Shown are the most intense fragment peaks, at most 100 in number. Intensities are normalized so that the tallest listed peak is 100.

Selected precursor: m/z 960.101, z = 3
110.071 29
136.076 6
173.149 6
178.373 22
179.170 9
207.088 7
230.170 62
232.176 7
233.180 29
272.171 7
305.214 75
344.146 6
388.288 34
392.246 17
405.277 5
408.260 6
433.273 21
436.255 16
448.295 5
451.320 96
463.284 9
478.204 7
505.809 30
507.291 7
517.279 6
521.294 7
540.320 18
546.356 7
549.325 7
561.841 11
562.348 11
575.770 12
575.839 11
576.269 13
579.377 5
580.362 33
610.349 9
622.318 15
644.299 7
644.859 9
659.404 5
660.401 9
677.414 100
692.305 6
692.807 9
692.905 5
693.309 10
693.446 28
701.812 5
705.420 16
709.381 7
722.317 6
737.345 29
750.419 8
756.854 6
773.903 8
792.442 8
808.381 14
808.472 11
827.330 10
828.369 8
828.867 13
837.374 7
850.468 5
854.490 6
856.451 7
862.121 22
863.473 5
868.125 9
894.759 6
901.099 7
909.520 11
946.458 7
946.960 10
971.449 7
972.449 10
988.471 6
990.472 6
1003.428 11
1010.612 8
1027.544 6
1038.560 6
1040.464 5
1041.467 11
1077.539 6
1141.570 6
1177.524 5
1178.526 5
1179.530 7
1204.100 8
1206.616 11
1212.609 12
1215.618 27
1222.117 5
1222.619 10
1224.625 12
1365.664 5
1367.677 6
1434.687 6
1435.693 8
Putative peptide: [+304.2071]-SAK[+304.2071]DS[+79.9663]AS[+79.9663]S[+79.9663]EEETDLEK[+304.2071] (0.98)
Chemical formula: C92[13C]21H190N21[15N]6O52P3 | Theoretical neutral mass: 2877.2793 Da | Share of listed intensity explained: 28% | Source protein: ESF1 homolog (Esf1, Q3V1V3) | Position in protein: 682-697
Peak labels:
- 451.320: y1
- 580.362: y2
- 693.446: y3
- 808.472: y4
- 909.520: y5
- 1038.560: y6
- 392.246: b1
- 463.284: b2
- 448.295: b3++
- 1010.612: b4
- 505.809: b4++
- 562.348: y2-H2O
- 1365.664: y9-H3PO4
- 540.320: b5-H3PO4++
- 575.839: b6-H3PO4++
- 305.214: intact tag

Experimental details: The specimen is from Mus musculus. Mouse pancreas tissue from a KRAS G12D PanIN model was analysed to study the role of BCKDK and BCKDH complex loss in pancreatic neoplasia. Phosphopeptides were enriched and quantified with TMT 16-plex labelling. Experimental condition: material: pancreas tissue; extract: phosphopeptide enrichment (Fe-NTA). Digestion protease: trypsin. Measured on Orbitrap Fusion Lumos (HCD).